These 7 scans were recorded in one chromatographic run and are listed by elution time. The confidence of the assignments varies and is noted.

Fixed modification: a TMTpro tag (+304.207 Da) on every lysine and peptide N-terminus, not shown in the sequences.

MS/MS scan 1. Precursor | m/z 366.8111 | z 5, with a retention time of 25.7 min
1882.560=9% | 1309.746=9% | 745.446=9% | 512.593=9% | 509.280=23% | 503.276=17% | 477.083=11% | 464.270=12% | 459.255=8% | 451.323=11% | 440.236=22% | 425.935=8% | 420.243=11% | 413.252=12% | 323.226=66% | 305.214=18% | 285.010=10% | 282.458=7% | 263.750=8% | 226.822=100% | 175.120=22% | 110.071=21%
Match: no reliable match

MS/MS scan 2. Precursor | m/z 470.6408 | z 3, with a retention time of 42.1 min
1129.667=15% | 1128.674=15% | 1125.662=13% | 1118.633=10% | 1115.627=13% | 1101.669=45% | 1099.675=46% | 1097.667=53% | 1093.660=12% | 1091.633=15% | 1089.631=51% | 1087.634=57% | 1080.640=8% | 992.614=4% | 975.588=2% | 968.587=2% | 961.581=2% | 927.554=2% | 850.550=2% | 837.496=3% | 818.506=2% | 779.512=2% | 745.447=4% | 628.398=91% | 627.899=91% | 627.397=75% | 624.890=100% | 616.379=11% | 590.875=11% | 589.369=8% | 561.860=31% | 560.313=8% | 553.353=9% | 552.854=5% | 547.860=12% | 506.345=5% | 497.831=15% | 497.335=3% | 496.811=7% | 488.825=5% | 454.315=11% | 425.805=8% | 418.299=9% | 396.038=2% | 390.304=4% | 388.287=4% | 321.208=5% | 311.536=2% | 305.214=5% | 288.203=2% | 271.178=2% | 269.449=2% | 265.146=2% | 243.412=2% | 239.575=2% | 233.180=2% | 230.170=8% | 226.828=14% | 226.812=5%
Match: IKGSQIR, 50%
Peaks accounted for:
288.203 → y2
560.313 → y5
992.614 → y6
496.811 → y6 2+
418.299 → b1
425.805 → b2 2+
454.315 → b3 2+
497.831 → b4 2+
561.860 → b5 2+
271.178 → y2-NH3
975.588 → y6-NH3
488.825 → b4-H2O 2+
552.854 → b5-H2O 2+
390.304 → a1
305.214 → cleaved tag

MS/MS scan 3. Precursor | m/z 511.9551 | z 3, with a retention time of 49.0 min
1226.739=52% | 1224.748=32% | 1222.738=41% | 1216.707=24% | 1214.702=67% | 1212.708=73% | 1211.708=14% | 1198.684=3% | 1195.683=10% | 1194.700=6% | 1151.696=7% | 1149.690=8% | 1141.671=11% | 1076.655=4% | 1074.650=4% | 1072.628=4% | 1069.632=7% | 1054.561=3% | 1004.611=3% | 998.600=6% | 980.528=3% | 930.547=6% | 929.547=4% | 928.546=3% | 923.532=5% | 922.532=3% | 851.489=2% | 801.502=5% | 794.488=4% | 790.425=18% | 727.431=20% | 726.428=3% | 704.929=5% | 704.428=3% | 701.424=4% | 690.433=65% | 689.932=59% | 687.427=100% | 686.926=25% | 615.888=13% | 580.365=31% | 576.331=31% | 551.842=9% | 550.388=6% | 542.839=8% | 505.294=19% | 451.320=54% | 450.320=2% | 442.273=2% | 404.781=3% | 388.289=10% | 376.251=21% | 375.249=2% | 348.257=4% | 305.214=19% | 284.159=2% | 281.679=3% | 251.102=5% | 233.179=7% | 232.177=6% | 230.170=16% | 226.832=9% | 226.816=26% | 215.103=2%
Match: unassigned

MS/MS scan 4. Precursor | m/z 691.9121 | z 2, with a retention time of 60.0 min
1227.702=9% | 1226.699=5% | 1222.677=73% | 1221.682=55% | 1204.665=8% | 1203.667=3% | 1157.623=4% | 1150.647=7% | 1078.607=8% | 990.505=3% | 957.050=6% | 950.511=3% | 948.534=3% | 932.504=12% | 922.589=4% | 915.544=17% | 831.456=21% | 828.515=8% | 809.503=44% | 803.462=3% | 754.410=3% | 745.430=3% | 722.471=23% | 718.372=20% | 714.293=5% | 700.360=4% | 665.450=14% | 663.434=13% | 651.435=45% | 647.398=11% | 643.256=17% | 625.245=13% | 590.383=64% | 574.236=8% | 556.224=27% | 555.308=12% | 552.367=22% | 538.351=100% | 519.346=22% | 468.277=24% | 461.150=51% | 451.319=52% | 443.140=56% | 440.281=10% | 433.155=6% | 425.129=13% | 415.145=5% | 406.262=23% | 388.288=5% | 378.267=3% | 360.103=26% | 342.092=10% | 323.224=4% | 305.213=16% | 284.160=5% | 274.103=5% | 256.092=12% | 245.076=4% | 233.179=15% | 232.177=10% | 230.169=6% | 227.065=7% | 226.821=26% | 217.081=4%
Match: unidentified

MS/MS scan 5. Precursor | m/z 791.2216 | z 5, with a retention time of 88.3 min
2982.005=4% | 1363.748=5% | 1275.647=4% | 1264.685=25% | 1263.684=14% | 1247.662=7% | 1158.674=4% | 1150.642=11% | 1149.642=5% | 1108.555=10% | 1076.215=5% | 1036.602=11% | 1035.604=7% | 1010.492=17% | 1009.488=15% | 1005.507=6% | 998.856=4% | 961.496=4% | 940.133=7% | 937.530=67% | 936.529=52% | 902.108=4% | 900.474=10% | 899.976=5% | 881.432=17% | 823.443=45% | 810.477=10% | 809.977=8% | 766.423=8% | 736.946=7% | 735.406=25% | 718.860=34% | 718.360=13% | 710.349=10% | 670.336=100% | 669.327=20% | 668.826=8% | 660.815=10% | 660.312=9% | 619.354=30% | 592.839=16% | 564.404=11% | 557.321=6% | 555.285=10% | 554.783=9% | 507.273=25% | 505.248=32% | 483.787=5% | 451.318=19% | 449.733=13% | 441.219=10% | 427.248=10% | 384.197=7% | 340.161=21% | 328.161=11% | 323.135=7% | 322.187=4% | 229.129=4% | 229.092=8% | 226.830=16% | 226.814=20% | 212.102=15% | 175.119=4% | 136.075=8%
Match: none found

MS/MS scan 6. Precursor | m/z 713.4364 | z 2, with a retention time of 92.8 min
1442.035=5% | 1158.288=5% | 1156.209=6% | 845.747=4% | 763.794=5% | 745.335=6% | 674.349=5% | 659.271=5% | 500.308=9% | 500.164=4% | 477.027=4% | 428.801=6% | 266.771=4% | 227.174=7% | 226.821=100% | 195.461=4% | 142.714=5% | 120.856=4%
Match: unassigned

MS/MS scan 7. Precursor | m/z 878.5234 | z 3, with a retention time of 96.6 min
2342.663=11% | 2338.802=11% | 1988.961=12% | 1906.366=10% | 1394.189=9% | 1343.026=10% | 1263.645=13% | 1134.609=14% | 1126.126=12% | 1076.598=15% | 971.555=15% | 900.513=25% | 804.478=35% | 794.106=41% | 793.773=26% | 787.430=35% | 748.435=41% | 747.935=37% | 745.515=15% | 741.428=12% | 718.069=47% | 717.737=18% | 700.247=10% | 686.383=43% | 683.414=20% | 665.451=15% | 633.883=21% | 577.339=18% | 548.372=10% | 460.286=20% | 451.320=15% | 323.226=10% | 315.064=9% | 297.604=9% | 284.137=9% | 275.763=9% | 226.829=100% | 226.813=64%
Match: KEASELVELVFDTLK, 95%
PTMs: only the fixed ones; Calculated mass: 2632.5509 Da; Explained intensity: 24%; Cleavages seen: 7 of 14
Peaks accounted for:
451.320 → y1
665.451 → y3
577.339 → b5 2+
633.883 → b6 2+
683.414 → b7 2+
747.935 → b8 2+
804.478 → b9 2+
748.435 → b8 2+ iso1

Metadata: The sample material stems from Bdellovibrio bacteriovorus HD100. Sample details: strain: HD100 and K-12 MG1655; material: cell pellet; genotype: wild type; medium: Ca/HEPES buffer. Digest: trypsin. Instrument of acquisition: Orbitrap Fusion Lumos.